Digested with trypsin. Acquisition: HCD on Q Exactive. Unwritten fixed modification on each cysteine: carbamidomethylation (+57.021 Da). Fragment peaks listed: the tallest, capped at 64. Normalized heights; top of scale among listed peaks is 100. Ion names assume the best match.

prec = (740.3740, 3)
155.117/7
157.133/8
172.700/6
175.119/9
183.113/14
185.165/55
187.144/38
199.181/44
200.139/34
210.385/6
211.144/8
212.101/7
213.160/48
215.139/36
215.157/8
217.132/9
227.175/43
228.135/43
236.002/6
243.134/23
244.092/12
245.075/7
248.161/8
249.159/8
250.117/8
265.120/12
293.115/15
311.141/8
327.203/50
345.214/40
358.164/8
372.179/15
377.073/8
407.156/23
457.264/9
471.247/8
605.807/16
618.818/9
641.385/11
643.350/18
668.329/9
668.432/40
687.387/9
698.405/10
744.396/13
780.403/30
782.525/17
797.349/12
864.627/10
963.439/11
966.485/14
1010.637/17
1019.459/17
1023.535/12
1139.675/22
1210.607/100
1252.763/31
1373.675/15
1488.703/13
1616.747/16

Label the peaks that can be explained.
mz,ion
185.17,a2
213.16,b2
248.16,y2
327.20,b3
407.16,YEN internal
605.81,y9^2
643.35,y5
780.40,y6
966.49,y7
1210.61,y9
1373.68,y10
1616.75,y12

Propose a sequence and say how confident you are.
VLNIYENYPFWHTFFTK
P(correct): 99%

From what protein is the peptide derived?
CoA-substrate-specific enzyme activase (ANACAC_00375, B0MA02, Anaerostipes caccae), residues 674 to 690.

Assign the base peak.
The peak at m/z 1210.607 is the ion y9, which here means the last 9 residues (PFWHTFFTK), charge 1+.

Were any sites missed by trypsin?
Zero missed sites.